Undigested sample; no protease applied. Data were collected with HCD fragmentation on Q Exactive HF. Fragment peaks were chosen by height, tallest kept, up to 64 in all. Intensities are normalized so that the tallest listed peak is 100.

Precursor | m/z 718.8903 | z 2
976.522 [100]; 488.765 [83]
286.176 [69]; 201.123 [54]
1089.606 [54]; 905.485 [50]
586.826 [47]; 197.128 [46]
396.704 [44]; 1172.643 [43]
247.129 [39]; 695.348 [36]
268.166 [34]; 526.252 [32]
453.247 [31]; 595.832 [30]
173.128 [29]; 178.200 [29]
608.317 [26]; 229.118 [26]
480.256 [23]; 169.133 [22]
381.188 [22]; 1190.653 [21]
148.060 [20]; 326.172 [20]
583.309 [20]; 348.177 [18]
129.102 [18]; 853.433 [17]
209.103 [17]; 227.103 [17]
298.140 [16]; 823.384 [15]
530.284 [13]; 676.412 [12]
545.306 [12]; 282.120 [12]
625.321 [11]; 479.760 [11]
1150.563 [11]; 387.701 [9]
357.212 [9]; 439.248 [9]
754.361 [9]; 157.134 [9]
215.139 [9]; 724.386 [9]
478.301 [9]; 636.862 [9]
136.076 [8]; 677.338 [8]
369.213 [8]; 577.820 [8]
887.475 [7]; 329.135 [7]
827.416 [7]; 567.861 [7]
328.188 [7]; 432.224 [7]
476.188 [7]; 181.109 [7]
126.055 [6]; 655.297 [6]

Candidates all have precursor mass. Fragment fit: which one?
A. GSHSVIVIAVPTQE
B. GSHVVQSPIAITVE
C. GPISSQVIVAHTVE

Best fit: B

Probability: 99%
Peak assignments: 148.060 y1, 173.128 int(TV-CO), 197.128 int(IT-H2O), 201.123 int(TV), 215.139 int(IT), 229.118 y2-H2O, 247.129 y2, 268.166 int(AIT-H2O), 282.120 b3, 286.176 int(AIT), 348.177 y3, 369.213 int(SPIA), 381.188 b4, 387.701 b8-H2O^2, 396.704 b8^2, 453.247 b9^2, 479.760 b10-H2O^2, 480.256 b5, 488.765 b10^2, 545.306 b11^2, 586.826 b12-H2O^2, 595.832 b12^2, 608.317 b6, 677.338 b7-H2O, 695.348 b7, 887.475 b9-H2O, 905.485 b9, 976.522 b10, 1089.606 b11, 1172.643 b12-H2O, 1190.653 b12